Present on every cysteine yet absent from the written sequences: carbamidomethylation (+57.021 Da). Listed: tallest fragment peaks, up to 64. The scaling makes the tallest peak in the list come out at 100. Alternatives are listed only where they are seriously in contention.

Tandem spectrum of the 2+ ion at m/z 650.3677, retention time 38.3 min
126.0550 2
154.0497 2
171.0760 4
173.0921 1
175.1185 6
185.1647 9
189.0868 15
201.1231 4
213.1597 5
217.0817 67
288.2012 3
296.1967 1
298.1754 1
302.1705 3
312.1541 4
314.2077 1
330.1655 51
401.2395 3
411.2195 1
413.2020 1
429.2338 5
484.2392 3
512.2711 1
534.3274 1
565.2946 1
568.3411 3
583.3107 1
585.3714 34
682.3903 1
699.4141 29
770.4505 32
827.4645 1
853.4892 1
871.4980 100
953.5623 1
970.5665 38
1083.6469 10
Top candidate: SQ[Deamidated]LVTANPSIIR
Confidence: high, 99%
Chemical formula: C56H98N16O19
Mass error: +1.1 ppm
Cleavages seen: 8 of 11
Source protein: Alpha-N-acetylneuraminide alpha-2,8-sialyltransferase (ST8SIA1, Q92185)
Protein positions: 182-193
Species: Homo sapiens
Precursor neutral mass: 1298.721 Da
What each peak is:
mz,ion
173.0921,internal TA
175.1185,y1
185.1647,internal LV-CO
189.0868,a2
201.1231,internal VT
213.1597,internal LV
217.0817,b2
288.2012,y2
296.1967,internal LVT-H2O
298.1754,internal PSI
302.1705,a3
312.1541,b3-H2O
314.2077,internal LVT
330.1655,b3
401.2395,a4
411.2195,b4-H2O
429.2338,b4
512.2711,b5-H2O
568.3411,y5-NH3
583.3107,b6-H2O
585.3714,y5
682.3903,y6-NH3
699.4141,y6
770.4505,y7
853.4892,y8-H2O
871.4980,y8
970.5665,y9
1083.6469,y10

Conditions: Species of origin: Homo sapiens. Proteolytic enzyme: trypsin. MS2 fragmentation method: HCD.